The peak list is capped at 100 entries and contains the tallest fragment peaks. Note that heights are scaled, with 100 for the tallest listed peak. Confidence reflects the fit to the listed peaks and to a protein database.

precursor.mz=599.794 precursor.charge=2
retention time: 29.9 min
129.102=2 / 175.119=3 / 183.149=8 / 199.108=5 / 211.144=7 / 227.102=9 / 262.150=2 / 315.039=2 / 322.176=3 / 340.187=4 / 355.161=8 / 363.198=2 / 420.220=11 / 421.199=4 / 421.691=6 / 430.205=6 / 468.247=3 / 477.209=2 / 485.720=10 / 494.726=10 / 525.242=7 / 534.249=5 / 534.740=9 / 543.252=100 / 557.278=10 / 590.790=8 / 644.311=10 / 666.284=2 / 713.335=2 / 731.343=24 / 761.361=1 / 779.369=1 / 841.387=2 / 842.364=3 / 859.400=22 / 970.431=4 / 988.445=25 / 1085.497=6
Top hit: LPEQSSHGTSR (99%)
Modifications: none | Chemical formula: C48H79N17O19 | Source protein: Glutamate receptor ionotropic, delta-1 (GRID1, Q9ULK0) | Residues: 931-941 | Observed mass: 1197.573 Da | Order not fixed by the main ion series: none
Assigned peaks:
y(1) 175.119
a(2) 183.149
int. PE-CO 199.108
b(2) 211.144
int. PE 227.102
y(2) 262.150
b(3)-H2O 322.176
b(3) 340.187
int. PEQ 355.161
y(3) 363.198
y(4) 420.220
y(8)-H2O^2+ 421.199
y(8)-NH3^2+ 421.691
y(8)^2+ 430.205
b(4) 468.247
y(9)-H2O^2+ 485.720
y(9)^2+ 494.726
y(10)-H2O^2+ 534.249
y(10)-NH3^2+ 534.740
y(10)^2+ 543.252
y(5) 557.278
precursor-H2O^2+ 590.790
y(6) 644.311
int. PEQSSH 666.284
y(7)-H2O 713.335
y(7) 731.343
b(7)-H2O 761.361
b(7) 779.369
y(8)-H2O 841.387
y(8) 859.400
y(9)-H2O 970.431
y(9) 988.445
y(10) 1085.497

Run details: The sample was obtained from Homo sapiens. For these spectra the fragmentation method was HCD.